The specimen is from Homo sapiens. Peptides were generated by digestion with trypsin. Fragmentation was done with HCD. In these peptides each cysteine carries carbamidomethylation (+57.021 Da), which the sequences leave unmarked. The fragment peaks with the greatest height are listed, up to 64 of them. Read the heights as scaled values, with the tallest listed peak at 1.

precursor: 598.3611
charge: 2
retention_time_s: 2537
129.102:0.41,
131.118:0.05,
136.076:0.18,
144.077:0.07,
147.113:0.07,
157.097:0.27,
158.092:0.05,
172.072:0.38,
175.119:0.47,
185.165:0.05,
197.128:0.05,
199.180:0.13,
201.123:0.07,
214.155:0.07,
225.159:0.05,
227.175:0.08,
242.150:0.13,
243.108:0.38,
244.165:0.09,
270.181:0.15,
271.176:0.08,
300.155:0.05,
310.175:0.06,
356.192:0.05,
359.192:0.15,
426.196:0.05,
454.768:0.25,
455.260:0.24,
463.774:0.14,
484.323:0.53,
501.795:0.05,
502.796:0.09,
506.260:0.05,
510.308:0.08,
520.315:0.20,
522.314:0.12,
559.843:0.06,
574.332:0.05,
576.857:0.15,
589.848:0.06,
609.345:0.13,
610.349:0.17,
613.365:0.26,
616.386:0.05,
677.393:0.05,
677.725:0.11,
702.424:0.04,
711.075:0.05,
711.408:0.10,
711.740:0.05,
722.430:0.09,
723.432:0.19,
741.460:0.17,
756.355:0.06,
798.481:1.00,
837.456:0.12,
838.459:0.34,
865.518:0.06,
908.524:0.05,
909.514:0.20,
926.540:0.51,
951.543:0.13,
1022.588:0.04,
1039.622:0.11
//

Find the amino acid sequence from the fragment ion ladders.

Precursor m/z = 598.3611, charge = 2+, neutral mass = 1194.708 Da.

For the y series, read from the C-terminus and start from water plus a proton (19.018):
y1 175.119: +156.101 = R
y ion 484.323: +309.204 = unidentified residues
y ion 613.365: +129.042 = E
y ion 741.460: +128.095 = K
y ion 798.481: +57.021 = G
y ion 926.540: +128.059 = Q
y ion 1039.622: +113.082 = L/I
Delta mass, final y ion to intact peptide (MH+): 156.09 = perhaps R, or G + V (order unknown)

b series, read from the N-terminus, starting from a proton (1.007):
b ion 157.097: +156.090 = perhaps R, or G + V (order unknown)
b ion 270.181: +113.084 = L/I
b ion 455.260: +185.079 = perhaps A + N, or G + Q (order unknown)
b ion 908.524: +453.264 = unidentified residues
Final b -> MH+ less water: 269.18 = perhaps L/I + R (order unknown)

b 908.524 plus y 484.323 differs from the neutral mass plus two protons by 196.12 = perhaps P + V (order unknown)
b 908.524 plus y 175.119 differs from the neutral mass plus two protons by 113.08 = L/I

The steps fix [156.090 Da]LQGKE[196.12 Da]LR, where a mass stands for residues that they leave open. I and L are not distinguished.

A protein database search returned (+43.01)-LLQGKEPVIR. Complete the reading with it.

156.090 Da is (+43.01)-L, whose residues add up to 156.090.
196.12 Da is PV, whose residues add up to 196.121.
Calculated mass 1194.708 Da; observed 1194.708 Da.

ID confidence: 99%
Annotated peaks: 129.102 a1, 157.097 b1, 158.092 y1-17, 175.119 y1, 197.128 int. PV, 214.155 int. LQ-28, 242.150 int. LQ, 270.181 b2, 271.176 y2-17, 455.260 b4, 463.774 y8(2+), 484.323 y4, 502.796 b9-17(2+), 520.315 y9(2+), 589.848 precursor-17(2+), 613.365 y5, 741.460 y6, 798.481 y7, 908.524 b8, 909.514 y8-17, 926.540 y8, 1022.588 y9-17, 1039.622 y9